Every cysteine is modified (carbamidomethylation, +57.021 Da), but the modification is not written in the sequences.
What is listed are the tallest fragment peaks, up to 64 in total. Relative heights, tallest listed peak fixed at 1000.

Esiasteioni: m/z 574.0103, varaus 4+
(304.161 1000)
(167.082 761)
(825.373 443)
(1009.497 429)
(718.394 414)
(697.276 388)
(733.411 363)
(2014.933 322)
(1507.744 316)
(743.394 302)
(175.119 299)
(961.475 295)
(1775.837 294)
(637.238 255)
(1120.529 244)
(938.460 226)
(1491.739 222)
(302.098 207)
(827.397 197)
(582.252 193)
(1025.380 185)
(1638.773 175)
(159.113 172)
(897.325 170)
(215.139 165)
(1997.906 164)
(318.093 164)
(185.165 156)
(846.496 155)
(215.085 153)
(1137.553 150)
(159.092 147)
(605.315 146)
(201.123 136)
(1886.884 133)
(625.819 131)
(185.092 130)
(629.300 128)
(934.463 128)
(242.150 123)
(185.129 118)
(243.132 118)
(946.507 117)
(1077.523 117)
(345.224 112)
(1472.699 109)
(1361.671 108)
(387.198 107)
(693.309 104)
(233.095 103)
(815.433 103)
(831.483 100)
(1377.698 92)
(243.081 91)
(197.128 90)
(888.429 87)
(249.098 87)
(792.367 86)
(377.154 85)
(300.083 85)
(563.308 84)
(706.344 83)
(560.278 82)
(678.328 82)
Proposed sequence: EMEQHMEQLQALKDYDER [99%]
Molecular formula: C95H149N27O35S2 | Precursor mass error: -1.3 ppm | Matched intensity: 48% | Bonds covered: 12 of 17 | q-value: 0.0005 | Protein: Guanylate-binding protein (NEMVEDRAFT_v1g200212, A7RPM0) | Protein positions: 382-399 | Order taken from the database: E1-Q4, E7-Q8, Y15-D16
Labelled peaks: 304.161 [y2], 825.373 [y6], 1009.497 [y8], 697.276 [y5], 2014.933 [y16-H2O], 1507.744 [y12], 175.119 [y1], 1775.837 [y14], 637.238 [b5-H2O], 1120.529 [y9-NH3], 938.460 [y7], 582.252 [y4], 1025.380 [b8-H2O], 1638.773 [y13], 897.325 [b7-H2O], 1137.553 [y9], 1886.884 [y15-NH3], 625.819 [y10++], 242.150 [internal QL], 185.129 [internal AL], 1361.671 [y11-NH3], 233.095 [a2], 243.081 [b2-H2O], 888.429 [y14++], 560.278 [y9-H2O++]

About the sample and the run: Taxonomy: Nematostella vectensis. Proteins were cut into peptides with trypsin. Instrument used: Q Exactive. The software merged each recognised isotope cluster into one peak at charge 1.